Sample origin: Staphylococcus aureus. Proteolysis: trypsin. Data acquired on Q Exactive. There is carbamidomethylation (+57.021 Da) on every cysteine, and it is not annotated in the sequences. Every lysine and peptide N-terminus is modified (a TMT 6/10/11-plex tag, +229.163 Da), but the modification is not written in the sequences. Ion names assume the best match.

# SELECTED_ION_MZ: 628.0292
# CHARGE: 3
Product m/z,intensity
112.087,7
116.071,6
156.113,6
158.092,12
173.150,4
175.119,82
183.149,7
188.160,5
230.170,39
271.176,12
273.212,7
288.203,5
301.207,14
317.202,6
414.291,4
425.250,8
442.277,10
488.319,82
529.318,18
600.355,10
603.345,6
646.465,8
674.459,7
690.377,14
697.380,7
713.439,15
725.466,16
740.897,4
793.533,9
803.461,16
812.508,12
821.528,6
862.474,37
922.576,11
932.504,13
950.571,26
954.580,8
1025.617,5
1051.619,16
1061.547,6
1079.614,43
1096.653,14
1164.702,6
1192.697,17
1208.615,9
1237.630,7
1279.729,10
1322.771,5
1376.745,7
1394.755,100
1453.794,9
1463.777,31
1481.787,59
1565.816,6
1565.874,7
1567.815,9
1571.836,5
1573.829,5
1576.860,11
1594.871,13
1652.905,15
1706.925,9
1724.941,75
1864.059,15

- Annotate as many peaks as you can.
  175.119 (y1) | 288.203 (y2) | 488.319 (y4) | 603.345 (y5) | 690.377 (y6) | 803.461 (y7) | 932.504 (y8) | 1061.547 (y9) | 1208.615 (y10) | 1565.874 (y11) | 317.202 (b1) | 674.459 (b2) | 821.528 (b3) | 950.571 (b4) | 1079.614 (b5) | 1192.697 (b6) | 1279.729 (b7) | 1394.755 (b8) | 1481.787 (b9) | 1594.871 (b10) | 158.092 (y1-NH3) | 271.176 (y2-NH3) | 1376.745 (b8-H2O) | 1463.777 (b9-H2O) | 1576.860 (b10-H2O) | 646.465 (a2) | 793.533 (a3) | 922.576 (a4) | 1051.619 (a5) | 1164.702 (a6) | 1453.794 (a9) | 112.087 (R-NH3 immonium) | 230.170 (tag ion)

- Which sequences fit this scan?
  - SKFEELSDSLIR (99%)

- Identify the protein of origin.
  Chaperone protein DnaK (dnaK, P45554), residues 273 to 284; number of other genes with the same peptide: 3.